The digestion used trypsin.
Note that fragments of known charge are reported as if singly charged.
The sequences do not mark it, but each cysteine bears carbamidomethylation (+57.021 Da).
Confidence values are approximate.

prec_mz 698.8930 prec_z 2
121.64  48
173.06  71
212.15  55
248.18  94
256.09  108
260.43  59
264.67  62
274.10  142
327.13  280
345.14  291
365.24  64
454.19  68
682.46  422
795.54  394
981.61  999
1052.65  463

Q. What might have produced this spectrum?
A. (+43.01)-ETAAGELPLALLR
Estimated probability: 85%
Other contenders: none close

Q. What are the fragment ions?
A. 981.61 -> y9, 1052.65 -> y10, 682.46 -> y6, 795.54 -> y7, 345.14 -> b3, 327.13 -> b3-H2O, 274.10 -> b2, 256.09 -> b2-H2O, 173.06 -> b1

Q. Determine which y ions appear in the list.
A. y6, y7, y9 and y10.

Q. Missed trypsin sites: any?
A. No.

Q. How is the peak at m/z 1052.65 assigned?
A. The peak at m/z 1052.65 comes from y10, that is, the last 10 residues (AGELPLALLR), charge 1+.